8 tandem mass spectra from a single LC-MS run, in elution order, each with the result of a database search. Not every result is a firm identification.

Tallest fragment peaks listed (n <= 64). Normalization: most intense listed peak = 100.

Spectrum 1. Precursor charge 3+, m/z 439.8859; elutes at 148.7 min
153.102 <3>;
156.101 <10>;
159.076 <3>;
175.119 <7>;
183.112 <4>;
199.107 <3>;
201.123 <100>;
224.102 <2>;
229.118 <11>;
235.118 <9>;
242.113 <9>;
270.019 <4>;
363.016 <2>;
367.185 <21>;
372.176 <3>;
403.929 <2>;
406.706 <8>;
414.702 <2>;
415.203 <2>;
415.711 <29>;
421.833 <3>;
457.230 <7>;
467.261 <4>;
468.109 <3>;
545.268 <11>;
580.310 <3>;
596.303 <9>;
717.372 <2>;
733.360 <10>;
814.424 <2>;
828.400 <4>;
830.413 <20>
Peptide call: unidentified

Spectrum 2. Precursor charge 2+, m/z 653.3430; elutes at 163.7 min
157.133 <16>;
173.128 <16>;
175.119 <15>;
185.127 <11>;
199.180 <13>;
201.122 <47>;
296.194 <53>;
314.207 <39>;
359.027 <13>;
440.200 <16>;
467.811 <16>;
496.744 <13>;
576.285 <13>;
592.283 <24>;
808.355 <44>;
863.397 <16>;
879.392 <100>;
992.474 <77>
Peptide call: LSIIATDH[Oxidation]TYR
Est. probability: 70%
Fragment matches: 175.119 (y1); 592.283 (y4); 808.355 (y6); 879.392 (y7); 440.200 (y7++); 992.474 (y8); 496.744 (y8++); 201.122 (b2); 314.207 (b3); 296.194 (b3-H2O); 173.128 (a2); 157.133 (int(IA-CO)); 185.127 (int(IA))

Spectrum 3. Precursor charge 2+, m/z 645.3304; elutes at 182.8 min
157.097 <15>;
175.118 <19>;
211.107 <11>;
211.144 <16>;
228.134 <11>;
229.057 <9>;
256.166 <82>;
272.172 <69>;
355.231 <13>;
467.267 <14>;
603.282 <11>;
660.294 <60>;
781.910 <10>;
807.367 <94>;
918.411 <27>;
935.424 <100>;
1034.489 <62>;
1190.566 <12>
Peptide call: VGVVQFSDE[Carbamidomethyl]PR
Est. probability: 35%
Competing matches: VGVVQFSD[Carbamidomethyl]EPR (confidence 35%)
These differ only in where the modification sits.
Fragment matches (top candidate): 175.118 (y1); 272.172 (y2); 660.294 (y5); 807.367 (y6); 935.424 (y7); 1034.489 (y8); 157.097 (b2); 256.166 (b3); 355.231 (b4); 228.134 (int(VQ))

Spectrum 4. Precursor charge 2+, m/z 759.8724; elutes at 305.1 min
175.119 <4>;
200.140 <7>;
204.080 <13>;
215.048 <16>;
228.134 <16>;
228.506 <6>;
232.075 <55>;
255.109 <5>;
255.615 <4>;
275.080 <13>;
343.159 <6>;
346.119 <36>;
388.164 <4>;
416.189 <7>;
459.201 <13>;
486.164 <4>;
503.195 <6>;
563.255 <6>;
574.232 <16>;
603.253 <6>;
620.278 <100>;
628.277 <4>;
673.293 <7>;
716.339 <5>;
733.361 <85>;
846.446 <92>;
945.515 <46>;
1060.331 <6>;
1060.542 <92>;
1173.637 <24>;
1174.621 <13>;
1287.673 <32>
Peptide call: AC[Carbamidomethyl]NLDVILGFD[Dehydrated]GSR
Est. probability: 70%
Competing matches: AC[Carbamidomethyl]NLDVILGFDGS[Dehydrated]R (confidence 15%)
These differ only in where the modification sits.
Organism: Homo sapiens
Fragment matches (top candidate): 175.119 (y1); 416.189 (y4); 563.255 (y5); 620.278 (y6); 733.361 (y7); 846.446 (y8); 945.515 (y9); 1060.542 (y10); 1287.673 (y12); 232.075 (b2); 346.119 (b3); 459.201 (b4); 574.232 (b5); 673.293 (b6); 603.253 (y6-NH3); 716.339 (y7-NH3); 204.080 (a2); 200.140 (int(NL-CO)); 228.134 (int(NL)); 275.080 (int(C[Carbamidomethyl]N)); 343.159 (int(NLD)); 388.164 (int(C[Carbamidomethyl]NL)); 503.195 (int(C[Carbamidomethyl]NLD))

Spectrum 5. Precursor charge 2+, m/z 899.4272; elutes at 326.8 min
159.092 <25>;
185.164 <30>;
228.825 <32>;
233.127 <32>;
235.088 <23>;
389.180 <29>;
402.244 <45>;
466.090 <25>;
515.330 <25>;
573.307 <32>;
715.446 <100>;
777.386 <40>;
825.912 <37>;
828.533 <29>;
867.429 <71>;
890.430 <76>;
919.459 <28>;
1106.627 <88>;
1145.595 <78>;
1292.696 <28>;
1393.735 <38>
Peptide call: M[Oxidation]PC[Carbamidomethyl]TE[Carbamidomethyl]DYLSLILNR
Est. probability: 70%
Fragment matches: 402.244 (y3); 515.330 (y4); 715.446 (y6); 828.533 (y7); 1106.627 (y9); 1292.696 (y10); 1393.735 (y11); 777.386 (y12++); 825.912 (y13++); 867.429 (precursor-CH4SO++); 890.430 (precursor-H2O++)

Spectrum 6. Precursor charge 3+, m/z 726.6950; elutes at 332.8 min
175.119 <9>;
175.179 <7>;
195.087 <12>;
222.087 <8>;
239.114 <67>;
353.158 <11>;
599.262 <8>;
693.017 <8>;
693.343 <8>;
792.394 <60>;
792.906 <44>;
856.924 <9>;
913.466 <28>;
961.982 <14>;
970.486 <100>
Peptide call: THNLEPYFES[Formyl]FINNLRR
Est. probability: 35%
Fragment matches: 175.119 (y1); 792.394 (y12++); 856.924 (y13++); 913.466 (y14++); 970.486 (y15++); 693.017 (y16+++); 239.114 (b2); 353.158 (b3); 961.982 (y15-NH3++)

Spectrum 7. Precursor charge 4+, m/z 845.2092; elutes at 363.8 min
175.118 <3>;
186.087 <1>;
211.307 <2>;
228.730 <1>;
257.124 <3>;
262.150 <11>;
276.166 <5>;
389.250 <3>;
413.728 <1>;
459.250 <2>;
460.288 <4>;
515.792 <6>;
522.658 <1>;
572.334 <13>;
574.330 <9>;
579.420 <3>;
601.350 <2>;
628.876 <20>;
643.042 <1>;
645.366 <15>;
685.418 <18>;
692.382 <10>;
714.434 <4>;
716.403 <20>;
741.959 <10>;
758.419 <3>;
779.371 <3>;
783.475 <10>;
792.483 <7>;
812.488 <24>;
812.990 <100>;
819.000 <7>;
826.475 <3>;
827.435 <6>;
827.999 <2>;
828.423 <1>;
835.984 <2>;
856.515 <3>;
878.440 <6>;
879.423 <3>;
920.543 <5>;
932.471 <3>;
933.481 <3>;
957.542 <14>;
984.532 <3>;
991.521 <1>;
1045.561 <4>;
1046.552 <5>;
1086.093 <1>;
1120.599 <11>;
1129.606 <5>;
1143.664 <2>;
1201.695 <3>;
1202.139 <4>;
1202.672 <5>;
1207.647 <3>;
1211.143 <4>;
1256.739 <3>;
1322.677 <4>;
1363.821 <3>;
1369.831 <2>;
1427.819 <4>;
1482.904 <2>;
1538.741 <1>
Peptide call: IREH[Carbamidomethyl]VPQLLLLLTAGQSEDSYLQAANALTR
Est. probability: 35%
Competing matches: IRE[Carbamidomethyl]HVPQLLLLLTAGQSEDSYLQAANALTR (confidence 30%)
These differ only in where the modification sits.
Fragment matches (top candidate): 175.118 (y1); 276.166 (y2); 389.250 (y3); 460.288 (y4); 574.330 (y5); 645.366 (y6); 716.403 (y7); 957.542 (y9); 1120.599 (y10); 1207.647 (y11); 1322.677 (y12); 1538.741 (y14); 692.382 (b5); 459.250 (b7++); 515.792 (b8++); 1143.664 (b9); 572.334 (b9++); 1256.739 (b10); 628.876 (b10++); 1369.831 (b11); 685.418 (b11++); 1482.904 (b12); 741.959 (b12++); 792.483 (b13++); 827.999 (b14++); 856.515 (b15++); 920.543 (b16++); 643.042 (b17+++); 1086.093 (b19++); 1129.606 (b20++); 1211.143 (b21++); 827.435 (y8-NH3); 413.728 (y8-H2O++); 783.475 (b13-H2O++); 819.000 (b14-H2O++); 1202.139 (b21-H2O++); 186.087 (int(GQ)); 257.124 (int(AGQ))

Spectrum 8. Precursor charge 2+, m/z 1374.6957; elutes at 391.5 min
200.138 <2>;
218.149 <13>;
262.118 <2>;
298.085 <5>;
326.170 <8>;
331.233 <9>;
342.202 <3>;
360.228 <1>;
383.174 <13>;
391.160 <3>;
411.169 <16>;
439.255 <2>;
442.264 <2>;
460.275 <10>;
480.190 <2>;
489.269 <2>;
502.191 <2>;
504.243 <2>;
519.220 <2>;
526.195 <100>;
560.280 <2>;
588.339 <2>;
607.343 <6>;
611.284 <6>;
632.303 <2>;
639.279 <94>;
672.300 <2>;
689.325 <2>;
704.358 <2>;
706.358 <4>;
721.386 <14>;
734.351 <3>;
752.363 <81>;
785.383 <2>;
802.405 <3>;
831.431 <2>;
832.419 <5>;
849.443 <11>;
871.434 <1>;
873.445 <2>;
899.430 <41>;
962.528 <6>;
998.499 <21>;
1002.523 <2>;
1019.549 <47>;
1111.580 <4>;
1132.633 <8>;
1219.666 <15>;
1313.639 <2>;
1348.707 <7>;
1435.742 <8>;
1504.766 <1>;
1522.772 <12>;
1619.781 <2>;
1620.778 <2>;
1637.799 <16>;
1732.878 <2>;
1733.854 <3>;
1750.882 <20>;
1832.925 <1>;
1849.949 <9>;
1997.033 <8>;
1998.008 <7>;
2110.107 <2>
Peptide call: C[Pyro-carbamidomethyl]GPIDLLFVLDSSESIGLQNFEIAK
Est. probability: 70%
Fragment matches: 218.149 (y2); 331.233 (y3); 460.275 (y4); 607.343 (y5); 721.386 (y6); 849.443 (y7); 962.528 (y8); 1019.549 (y9); 1132.633 (y10); 1219.666 (y11); 1348.707 (y12); 1435.742 (y13); 1522.772 (y14); 1637.799 (y15); 1750.882 (y16); 1849.949 (y17); 1997.033 (y18); 2110.107 (y19); 298.085 (b3); 411.169 (b4); 526.195 (b5); 639.279 (b6); 752.363 (b7); 899.430 (b8); 998.499 (b9); 1111.580 (b10); 1313.639 (b12); 200.138 (y2-H2O); 442.264 (y4-H2O); 704.358 (y6-NH3); 831.431 (y7-H2O); 832.419 (y7-NH3); 1002.523 (y9-NH3); 1504.766 (y14-H2O); 1619.781 (y15-H2O); 1620.778 (y15-NH3); 1732.878 (y16-H2O); 1733.854 (y16-NH3); 1832.925 (y17-NH3); 734.351 (b7-H2O); 383.174 (a4); 611.284 (a6); 871.434 (a8); 262.118 (int(NF)); 326.170 (int(PID)); 342.202 (int(IDL)); 360.228 (int(LFV)); 391.160 (int(NFE)); 439.255 (int(PIDL)); 489.269 (int(DLLF)); 504.243 (int(NFEI)); 519.220 (int(QNFE))

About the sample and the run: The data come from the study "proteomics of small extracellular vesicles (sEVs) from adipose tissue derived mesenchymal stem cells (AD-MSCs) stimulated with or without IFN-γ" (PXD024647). The analysed material came from Homo sapiens. Conditions of this sample: strain: adipose tissue-derived mesenchymal stem cells (passage 4); material: small extracellular vesicles from culture supernatant; treatment: interferon gamma pre-conditioning; medium: serum-free advanced DMEM with GlutaMAX; time: 48 h conditioning; extract: ultracentrifugation-enriched small extracellular vesicles, tryptic digest. The enzyme used for digestion was trypsin. Instrument | Q Exactive HF.